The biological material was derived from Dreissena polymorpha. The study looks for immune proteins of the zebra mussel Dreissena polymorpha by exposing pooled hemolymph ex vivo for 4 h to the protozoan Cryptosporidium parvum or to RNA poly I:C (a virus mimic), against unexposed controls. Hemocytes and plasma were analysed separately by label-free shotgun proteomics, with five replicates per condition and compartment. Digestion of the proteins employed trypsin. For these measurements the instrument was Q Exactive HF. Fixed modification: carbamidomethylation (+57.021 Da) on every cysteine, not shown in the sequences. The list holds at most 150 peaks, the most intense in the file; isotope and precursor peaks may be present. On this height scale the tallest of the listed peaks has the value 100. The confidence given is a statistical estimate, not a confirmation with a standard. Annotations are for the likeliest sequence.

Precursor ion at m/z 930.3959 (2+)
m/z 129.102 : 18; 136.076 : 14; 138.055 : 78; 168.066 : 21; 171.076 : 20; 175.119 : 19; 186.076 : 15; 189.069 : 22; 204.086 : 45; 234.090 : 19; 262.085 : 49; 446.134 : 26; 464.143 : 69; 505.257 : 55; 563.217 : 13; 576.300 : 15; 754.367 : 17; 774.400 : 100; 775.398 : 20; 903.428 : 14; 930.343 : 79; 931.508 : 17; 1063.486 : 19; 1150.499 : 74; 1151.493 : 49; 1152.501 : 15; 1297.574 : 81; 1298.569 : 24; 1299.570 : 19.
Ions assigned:
y(1)-H2O: 129.10
a(2): 234.09
b(2): 262.09
b(4)-H2O: 446.13
b(4): 464.14
y(4): 505.26
b(5): 563.22
y(5): 576.30
y(7): 774.40
y(7) 13C: 775.40
y(8): 903.43
y(9): 1063.49
y(10): 1150.50
y(10) 13C: 1151.49
y(10) 13C2: 1152.50
y(11): 1297.57
y(11) 13C: 1298.57
y(11) 13C2: 1299.57
Best candidate: CTSDVFSCEPTATQEK [high]
PTMs: only the fixed ones | Chemical formula: C75H118N20O31S2 | Calculated monoisotopic mass: 1858.7713 Da | Matched intensity: 66% | Organism: Dreissena polymorpha | Measured neutral mass: 1858.777 Da | Termini: one end was not made by the enzyme | Residues whose order the peaks leave open: C1-T2, S3-D4, P10-T11, T13-K16